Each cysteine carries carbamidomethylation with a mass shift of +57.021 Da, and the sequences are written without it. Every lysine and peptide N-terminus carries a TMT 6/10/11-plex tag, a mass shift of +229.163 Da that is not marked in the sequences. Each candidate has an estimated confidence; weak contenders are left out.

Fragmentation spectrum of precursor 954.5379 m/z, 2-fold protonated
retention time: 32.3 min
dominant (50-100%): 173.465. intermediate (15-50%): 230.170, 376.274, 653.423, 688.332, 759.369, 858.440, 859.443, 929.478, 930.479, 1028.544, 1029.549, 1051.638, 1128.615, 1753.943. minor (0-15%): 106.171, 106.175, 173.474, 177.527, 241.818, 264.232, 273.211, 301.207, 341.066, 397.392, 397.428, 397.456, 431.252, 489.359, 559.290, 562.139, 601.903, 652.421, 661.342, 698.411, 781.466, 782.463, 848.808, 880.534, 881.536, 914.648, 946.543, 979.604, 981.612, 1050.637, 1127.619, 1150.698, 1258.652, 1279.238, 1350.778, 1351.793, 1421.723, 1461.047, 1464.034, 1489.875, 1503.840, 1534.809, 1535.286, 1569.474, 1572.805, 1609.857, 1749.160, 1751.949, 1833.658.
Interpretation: AEEEAVAVVEYIK
Match probability: 99%
PTMs: only the fixed ones | Chemical formula: C81[13C]8H144N16[15N]2O27 | Calculated monoisotopic mass: 1907.0657 Da | Error: -2.4 ppm | Explained intensity: 35% | Bonds covered: 11 of 12 | Source protein: Dihydrolipoamide dehydrogenase (CTHT_0048590, G0SB20) | Organism: Chaetomium thermophilum | Order not fixed by the main ion series: none
Ions assigned:
y1: 376.27
y2: 489.36
y3: 652.42
y4: 781.47
y5: 880.53
y6: 979.60
y7: 1050.64
b1: 301.21
b3: 559.29
b4: 688.33
b5: 759.37
b6: 858.44
b7: 929.48
b8: 1028.54
b9: 1127.62
a1: 273.21
whole tag: 230.17
b6 isotope: 859.44

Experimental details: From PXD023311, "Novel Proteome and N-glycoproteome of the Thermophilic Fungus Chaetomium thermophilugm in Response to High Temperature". In terms of species, the sample is from Thermochaetoides thermophila. Protease for the digest: trypsin. Spectra were recorded on Q Exactive Plus using HCD fragmentation.